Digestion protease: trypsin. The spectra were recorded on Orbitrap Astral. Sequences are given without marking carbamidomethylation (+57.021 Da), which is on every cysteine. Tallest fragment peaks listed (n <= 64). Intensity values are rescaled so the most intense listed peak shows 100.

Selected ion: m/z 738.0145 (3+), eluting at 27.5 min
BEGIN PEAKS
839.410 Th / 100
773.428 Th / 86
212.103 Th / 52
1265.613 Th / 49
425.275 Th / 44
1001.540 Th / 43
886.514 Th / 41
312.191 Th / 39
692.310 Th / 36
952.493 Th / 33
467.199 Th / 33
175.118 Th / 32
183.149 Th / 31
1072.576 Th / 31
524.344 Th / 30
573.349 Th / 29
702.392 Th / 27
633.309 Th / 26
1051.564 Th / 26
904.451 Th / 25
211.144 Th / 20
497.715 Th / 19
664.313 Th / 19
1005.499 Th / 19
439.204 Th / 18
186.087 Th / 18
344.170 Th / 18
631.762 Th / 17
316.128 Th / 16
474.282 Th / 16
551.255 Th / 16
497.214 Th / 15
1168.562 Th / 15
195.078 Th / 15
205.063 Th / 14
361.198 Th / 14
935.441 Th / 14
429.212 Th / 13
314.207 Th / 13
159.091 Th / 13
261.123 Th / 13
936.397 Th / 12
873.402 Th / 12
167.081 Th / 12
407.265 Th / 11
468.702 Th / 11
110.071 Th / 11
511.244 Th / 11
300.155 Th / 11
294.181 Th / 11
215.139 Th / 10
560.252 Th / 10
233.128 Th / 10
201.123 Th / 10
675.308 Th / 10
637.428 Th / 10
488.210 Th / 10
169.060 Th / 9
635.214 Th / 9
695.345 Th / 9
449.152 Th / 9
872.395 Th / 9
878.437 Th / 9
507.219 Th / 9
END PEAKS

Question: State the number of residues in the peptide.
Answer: It has 21 residues.

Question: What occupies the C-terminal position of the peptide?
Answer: R (arginine).

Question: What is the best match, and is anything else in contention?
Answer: ANSGHPGAPM(ox)GM(ox)ADIAEVLWR - high

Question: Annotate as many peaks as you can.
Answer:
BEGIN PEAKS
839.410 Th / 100 n/a
773.428 Th / 86 y6
212.103 Th / 52 n/a
1265.613 Th / 49 n/a
425.275 Th / 44 n/a
1001.540 Th / 43 y8
886.514 Th / 41 y7
312.191 Th / 39 n/a
692.310 Th / 36 b8
952.493 Th / 33 n/a
467.199 Th / 33 b5
175.118 Th / 32 y1
183.149 Th / 31 n/a
1072.576 Th / 31 y9
524.344 Th / 30 n/a
573.349 Th / 29 y4
702.392 Th / 27 y5
633.309 Th / 26 n/a
1051.564 Th / 26 n/a
904.451 Th / 25 n/a
211.144 Th / 20 n/a
497.715 Th / 19 b11 2+ isotope
664.313 Th / 19 a8
1005.499 Th / 19 n/a
439.204 Th / 18 a5
186.087 Th / 18 b2
344.170 Th / 18 y2-NH3
631.762 Th / 17 n/a
316.128 Th / 16 n/a
474.282 Th / 16 y3
551.255 Th / 16 n/a
497.214 Th / 15 b11 2+
1168.562 Th / 15 n/a
195.078 Th / 15 n/a
205.063 Th / 14 n/a
361.198 Th / 14 y2
935.441 Th / 14 n/a
429.212 Th / 13 n/a
314.207 Th / 13 n/a
159.091 Th / 13 immonium W
261.123 Th / 13 n/a
936.397 Th / 12 b10
873.402 Th / 12 n/a
167.081 Th / 12 n/a
407.265 Th / 11 n/a
468.702 Th / 11 b10 2+
110.071 Th / 11 immonium H
511.244 Th / 11 n/a
300.155 Th / 11 int. ADI
294.181 Th / 11 n/a
215.139 Th / 10 n/a
560.252 Th / 10 n/a
233.128 Th / 10 n/a
201.123 Th / 10 n/a
675.308 Th / 10 n/a
637.428 Th / 10 n/a
488.210 Th / 10 b11-H2O 2+
169.060 Th / 9 b2-NH3
635.214 Th / 9 int. PM(ox)GM(ox)AD
695.345 Th / 9 n/a
449.152 Th / 9 int. PM(ox)GM(ox)
872.395 Th / 9 b10-CH4SO
878.437 Th / 9 n/a
507.219 Th / 9 n/a
END PEAKS

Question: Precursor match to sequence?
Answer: Theory gives m/z 738.0140; the error is then +0.7 ppm.

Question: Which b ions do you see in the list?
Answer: b2, b5, b8, b10 and b11.